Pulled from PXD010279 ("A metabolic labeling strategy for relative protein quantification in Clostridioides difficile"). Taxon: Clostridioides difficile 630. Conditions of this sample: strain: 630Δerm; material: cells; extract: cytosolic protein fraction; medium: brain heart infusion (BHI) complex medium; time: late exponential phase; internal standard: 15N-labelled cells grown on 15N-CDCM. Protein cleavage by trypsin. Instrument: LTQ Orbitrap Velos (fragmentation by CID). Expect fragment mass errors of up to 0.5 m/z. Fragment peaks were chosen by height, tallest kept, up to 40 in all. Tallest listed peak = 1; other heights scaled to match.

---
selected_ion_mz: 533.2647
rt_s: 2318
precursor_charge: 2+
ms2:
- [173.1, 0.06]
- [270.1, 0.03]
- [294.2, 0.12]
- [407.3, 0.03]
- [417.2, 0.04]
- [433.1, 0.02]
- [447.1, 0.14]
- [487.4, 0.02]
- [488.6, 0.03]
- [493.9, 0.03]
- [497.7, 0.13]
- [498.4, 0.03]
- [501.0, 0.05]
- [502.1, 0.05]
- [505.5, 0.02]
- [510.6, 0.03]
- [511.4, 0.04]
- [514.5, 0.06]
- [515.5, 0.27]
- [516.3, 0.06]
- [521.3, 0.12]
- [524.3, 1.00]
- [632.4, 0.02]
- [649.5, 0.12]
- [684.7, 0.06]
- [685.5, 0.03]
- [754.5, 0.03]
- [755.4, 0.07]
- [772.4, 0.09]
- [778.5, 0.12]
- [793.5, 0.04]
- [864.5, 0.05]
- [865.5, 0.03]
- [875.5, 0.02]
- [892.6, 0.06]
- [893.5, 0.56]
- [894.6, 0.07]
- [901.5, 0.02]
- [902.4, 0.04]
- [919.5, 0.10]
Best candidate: ATDEQNLFK
ID confidence: confident, 99%
Molecular formula: C46H72N12O17; Matched intensity: 75%; Cleavages seen: 8 of 8; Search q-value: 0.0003
Labelled peaks: y2 (294.2), y3 (407.3), y4 (521.3), y5 (649.5), y6 (778.5), y7 (893.5), y7^2 (447.1), y8^2 (497.7), b2 (173.1), b4 (417.2), b7 (772.4), b8 (919.5), y5-17 (632.4), y7-18 (875.5), b3-18 (270.1), b7-18 (754.5), b7-17 (755.4), b8-18 (901.5), b8-17 (902.4), parent-18^2 (524.3), y7 M+1 (894.6)